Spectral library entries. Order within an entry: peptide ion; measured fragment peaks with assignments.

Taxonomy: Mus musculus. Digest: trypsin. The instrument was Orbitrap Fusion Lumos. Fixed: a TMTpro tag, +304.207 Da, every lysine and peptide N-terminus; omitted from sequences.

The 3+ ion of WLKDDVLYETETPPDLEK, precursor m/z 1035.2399
> 2084.11|6 b12-H2O
> 2069.18|12
> 2001.08|9 b11
> 1983.06|5 b11-H2O
> 1914.08|2
> 1872.03|5 b10
> 1854.03|8 b10-H2O
> 1770.98|20 b9
> 1641.94|9 b8
> 1615.88|2
> 1478.88|31 b7
> 1473.27|3
> 1464.77|2
> 1365.80|21 b6
> 1333.71|5 y9
> 1266.74|13
> 1266.73|26 b5
> 1232.67|3 y8
> 1151.70|8 b4
> 1111.61|2
> 1103.62|9 y7
> 1085.61|2 y7-H2O
> 1052.07|5 b12²⁺ M+1
> 1051.57|3 b12²⁺
> 1037.57|3
> 1029.57|2 precursor-NH3³⁺
> 1002.58|100 y6
> 987.56|3
> 987.04|3
> 905.52|23 y5
> 884.48|2
> 848.45|3
> 846.45|2
> 842.44|2
> 820.98|2
> 807.48|4
> 803.45|6
> 773.41|3
> 730.94|2 b7-H2O²⁺
> 720.42|4
> 693.44|17 y3
> 690.37|6
> 662.38|2
> 633.36|2
> 604.38|4 b2
> 592.36|2
> 580.36|7 y2
> 570.27|2
> 552.26|4 int. PPDLE
> 491.29|4 b1
> 463.30|2 a1
> 453.26|6 y5²⁺
> 451.32|19 y1
> 433.27|2
> 395.23|2
> 388.29|3
> 373.22|3
> 310.14|4 int. PPD
> 305.21|9 tag ion
> 233.18|2
> 230.17|8
> 213.09|2 int. PD
> 187.68|2
> 136.07|2 Y immonium
Confidence: high, 99%

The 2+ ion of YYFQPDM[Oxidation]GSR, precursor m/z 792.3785
> 1519.75|87
> 1427.62|6
> 1426.78|7
> 1423.60|8
> 1422.78|7
> 1393.63|5
> 1359.61|52
> 1358.61|20
> 1345.61|7
> 1342.59|5
> 1290.59|6
> 1215.54|9
> 1118.54|15 b6
> 1090.55|6 a6
> 1052.47|23 y9-CH4SO
> 1046.56|4
> 1018.62|4
> 948.51|8
> 934.51|5
> 906.47|30 b4
> 889.41|7 y8-CH4SO
> 877.48|10
> 806.44|12
> 778.41|23 b3
> 750.41|15 a3
> 724.87|4
> 721.45|6
> 707.44|9
> 707.37|14
> 642.28|7
> 636.39|6
> 636.33|7
> 631.34|37 b2
> 614.29|15 y6-CH4SO
> 603.34|14 a2
> 597.26|13
> 565.30|5
> 522.36|7
> 508.34|11
> 468.28|33 b1
> 466.21|16 y4
> 451.32|21
> 440.28|18 a1
> 434.26|20
> 406.26|5
> 402.21|100 y4-CH4SO
> 388.29|7
> 385.18|7
> 376.25|10
> 375.18|7
> 360.17|5
> 348.25|5
> 323.22|8
> 319.17|9 y3
> 305.21|30 tag ion
> 270.12|7
> 262.15|4 y2
> 245.12|7 y2-NH3
> 232.18|7
> 230.17|28
> 178.30|9
> 175.12|29 y1
> 158.09|7 y1-NH3
> 136.08|5 Y immonium
Confidence: high, 99%

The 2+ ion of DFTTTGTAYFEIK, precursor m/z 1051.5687
> 2039.01|64
> 2021.00|29
> 1946.01|14
> 1943.00|36
> 1941.98|18
> 1873.93|10
> 1865.87|12
> 1683.88|11
> 1652.81|20
> 1539.74|28
> 1538.75|9 b11
> 1475.63|11
> 1410.69|12
> 1379.60|9
> 1315.72|12 y9-H2O
> 1263.62|30
> 1262.62|13 b9
> 1232.69|12 y8
> 1176.66|11
> 1099.56|24 b8
> 1076.61|10
> 1074.62|10 y6
> 1043.05|13 precursor-NH3²⁺
> 1028.51|16
> 1003.58|26 y5
> 1002.58|12
> 927.47|9 b6
> 925.48|10
> 875.52|10
> 871.45|12
> 840.51|22 y4
> 775.46|11
> 769.41|18 b4
> 693.44|29 y3
> 668.35|21 b3
> 567.31|30 b2
> 564.40|42 y2
> 551.39|9
> 548.37|14
> 546.36|13
> 519.24|8
> 500.23|8
> 451.32|100 y1
> 433.27|26
> 420.24|55 b1
> 419.65|7
> 388.29|10
> 386.37|7
> 372.26|6
> 337.11|7
> 332.17|6
> 322.20|8
> 305.21|26 tag ion
> 288.20|65
> 255.29|7
> 232.18|11
> 230.17|40
> 226.81|6
> 208.52|7
> 175.12|16
> 168.95|9
> 168.35|7
> 141.50|6
> 136.08|7 Y immonium
Confidence: high, 99%